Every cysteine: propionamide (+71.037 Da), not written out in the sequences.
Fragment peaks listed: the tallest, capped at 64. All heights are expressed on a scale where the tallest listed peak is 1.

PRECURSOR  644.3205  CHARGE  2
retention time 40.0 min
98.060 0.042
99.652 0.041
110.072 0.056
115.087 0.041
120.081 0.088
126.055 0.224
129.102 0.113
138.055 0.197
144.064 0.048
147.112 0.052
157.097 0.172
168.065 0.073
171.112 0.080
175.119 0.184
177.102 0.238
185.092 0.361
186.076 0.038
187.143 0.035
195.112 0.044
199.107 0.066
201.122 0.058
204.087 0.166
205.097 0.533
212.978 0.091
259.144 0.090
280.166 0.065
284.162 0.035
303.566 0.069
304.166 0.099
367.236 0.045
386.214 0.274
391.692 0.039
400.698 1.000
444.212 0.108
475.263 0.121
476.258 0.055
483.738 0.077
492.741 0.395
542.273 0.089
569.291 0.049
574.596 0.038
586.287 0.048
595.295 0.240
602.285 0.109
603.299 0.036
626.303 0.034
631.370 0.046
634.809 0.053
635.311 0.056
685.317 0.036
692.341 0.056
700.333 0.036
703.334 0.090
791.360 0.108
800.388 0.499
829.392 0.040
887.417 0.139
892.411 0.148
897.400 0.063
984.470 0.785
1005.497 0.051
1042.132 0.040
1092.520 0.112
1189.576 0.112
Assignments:
immonium F	120.081
internal PS-CO	157.097
internal PT-CO	171.112
y1	175.119
a2	177.102
internal PS	185.092
internal PT	199.107
b2	205.097
internal VPS	284.162
b3	304.166
y4	386.214
y8-H2O(2+)	391.692
y8(2+)	400.698
y9(2+)	444.212
y10-H2O(2+)	483.738
y10(2+)	492.741
y11(2+)	542.273
y6	602.285
precursor-H2O(2+)	635.311
y7-H2O	685.317
y7	703.334
y8	800.388
y9	887.417
y10	984.470
Possible peptides:
* GFVPSPTSEPGGR, 0.99
Elemental formula: C56H86N16O19 | Precursor mass error: +0.7 ppm | From protein: Valine--tRNA ligase (VARS1, E1BLV6) | Protein's organism: Bos taurus | Order not fixed by the main ion series: G1-F2, S8-E9, P10-G12

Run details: organism=Bos taurus. Sample conditions: strain: German Holstein; material: kidney cortex and medulla; medium: total mixed ration, 15% crude protein. The peptides come from proteins digested with trypsin. MS instrument: Q Exactive HF.